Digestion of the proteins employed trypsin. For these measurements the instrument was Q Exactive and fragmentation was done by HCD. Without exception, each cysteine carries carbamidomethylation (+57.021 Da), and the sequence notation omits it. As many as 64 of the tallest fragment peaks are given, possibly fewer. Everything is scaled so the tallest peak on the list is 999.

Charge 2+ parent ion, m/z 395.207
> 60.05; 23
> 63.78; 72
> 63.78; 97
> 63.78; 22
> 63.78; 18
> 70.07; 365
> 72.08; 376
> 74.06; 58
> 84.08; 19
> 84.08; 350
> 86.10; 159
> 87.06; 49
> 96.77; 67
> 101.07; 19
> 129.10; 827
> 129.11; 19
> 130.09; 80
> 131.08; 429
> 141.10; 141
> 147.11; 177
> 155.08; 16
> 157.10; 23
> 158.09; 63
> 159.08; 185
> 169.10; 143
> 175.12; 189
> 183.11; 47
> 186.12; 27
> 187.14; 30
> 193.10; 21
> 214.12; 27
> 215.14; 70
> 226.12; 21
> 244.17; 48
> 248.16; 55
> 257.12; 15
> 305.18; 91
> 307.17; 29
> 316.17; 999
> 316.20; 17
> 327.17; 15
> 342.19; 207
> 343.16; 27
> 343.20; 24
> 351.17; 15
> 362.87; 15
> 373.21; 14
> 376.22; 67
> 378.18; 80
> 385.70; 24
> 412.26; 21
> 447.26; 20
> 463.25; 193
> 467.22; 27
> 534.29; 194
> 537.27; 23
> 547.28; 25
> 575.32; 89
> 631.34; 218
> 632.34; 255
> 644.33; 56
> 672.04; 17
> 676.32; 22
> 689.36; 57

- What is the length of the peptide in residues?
  The peptide has 9 residues.

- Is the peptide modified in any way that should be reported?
  None to report.

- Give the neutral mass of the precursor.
  The neutral mass is 788.399 Da, from (m/z − 1.00728) × 2.

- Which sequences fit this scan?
  SAPASAGTK
Confidence: 0.90

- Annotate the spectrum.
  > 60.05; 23 a1
> 63.78; 72 ?
> 63.78; 97 ?
> 63.78; 22 ?
> 63.78; 18 ?
> 70.07; 365 imm P
> 72.08; 376 ?
> 74.06; 58 imm T
> 84.08; 19 ?
> 84.08; 350 imm K-NH3
> 86.10; 159 ?
> 87.06; 49 ?
> 96.77; 67 ?
> 101.07; 19 ?
> 129.10; 827 y1-H2O
> 129.11; 19 ?
> 130.09; 80 y1-NH3
> 131.08; 429 a2
> 141.10; 141 internal-AP-CO
> 147.11; 177 y1
> 155.08; 16 ?
> 157.10; 23 ?
> 158.09; 63 ?
> 159.08; 185 b2
> 169.10; 143 internal-AP
> 175.12; 189 ?
> 183.11; 47 ?
> 186.12; 27 ?
> 187.14; 30 ?
> 193.10; 21 ?
> 214.12; 27 ?
> 215.14; 70 ?
> 226.12; 21 ?
> 244.17; 48 ?
> 248.16; 55 y2
> 257.12; 15 ?
> 305.18; 91 y3
> 307.17; 29 y7-H2O(2+)
> 316.17; 999 y7(2+)
> 316.20; 17 ?
> 327.17; 15 b4
> 342.19; 207 ?
> 343.16; 27 ?
> 343.20; 24 ?
> 351.17; 15 ?
> 362.87; 15 ?
> 373.21; 14 ?
> 376.22; 67 y4
> 378.18; 80 ?
> 385.70; 24 ?
> 412.26; 21 ?
> 447.26; 20 ?
> 463.25; 193 y5
> 467.22; 27 b6-H2O
> 534.29; 194 y6
> 537.27; 23 ?
> 547.28; 25 ?
> 575.32; 89 ?
> 631.34; 218 y7
> 632.34; 255 ?
> 644.33; 56 ?
> 672.04; 17 ?
> 676.32; 22 ?
> 689.36; 57 ?